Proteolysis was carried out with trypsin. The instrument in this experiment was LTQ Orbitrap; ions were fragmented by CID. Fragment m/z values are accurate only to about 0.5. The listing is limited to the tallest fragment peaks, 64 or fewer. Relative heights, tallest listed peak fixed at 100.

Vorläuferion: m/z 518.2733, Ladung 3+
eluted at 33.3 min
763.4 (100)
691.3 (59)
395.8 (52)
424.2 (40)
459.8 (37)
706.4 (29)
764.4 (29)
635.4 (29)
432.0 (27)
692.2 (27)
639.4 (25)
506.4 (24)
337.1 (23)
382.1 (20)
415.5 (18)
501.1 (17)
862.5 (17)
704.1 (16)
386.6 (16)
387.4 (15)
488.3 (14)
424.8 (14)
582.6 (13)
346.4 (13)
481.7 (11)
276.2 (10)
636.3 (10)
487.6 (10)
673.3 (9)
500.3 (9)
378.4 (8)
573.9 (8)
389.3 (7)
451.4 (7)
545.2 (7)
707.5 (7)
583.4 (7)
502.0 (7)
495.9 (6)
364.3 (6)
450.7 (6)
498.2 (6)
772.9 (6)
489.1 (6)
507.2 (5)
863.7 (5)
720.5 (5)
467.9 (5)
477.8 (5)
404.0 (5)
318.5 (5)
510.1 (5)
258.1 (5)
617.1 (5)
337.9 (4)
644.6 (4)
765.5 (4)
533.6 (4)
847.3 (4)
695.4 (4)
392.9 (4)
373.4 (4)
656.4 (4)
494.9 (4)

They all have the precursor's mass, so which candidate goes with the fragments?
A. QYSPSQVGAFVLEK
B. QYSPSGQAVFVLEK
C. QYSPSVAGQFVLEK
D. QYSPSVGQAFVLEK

Answer: A
b and y ions with a match: 13 for A, 6 for B, 8 for C and 8 for D.

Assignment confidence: confident
What each peak is: y7 (763.4); b6 (691.3); b7^2+ (395.8); b8^2+ (424.2); b9^2+ (459.8); y6 (706.4); y7 13C (764.4); y5 (635.4); y8^2+ (432.0); b6 13C (692.2); b12^2+ (639.4); y8 (862.5); b13^2+ or y13-H2O^2+ (704.1); y4 (488.3); y2 (276.2); y5 13C (636.3); b6-H2O (673.3); y3 (389.3); b5-H2O (545.2); y6 13C (707.5); y9^2+ (495.9); y4 13C (489.1); y8 13C (863.7)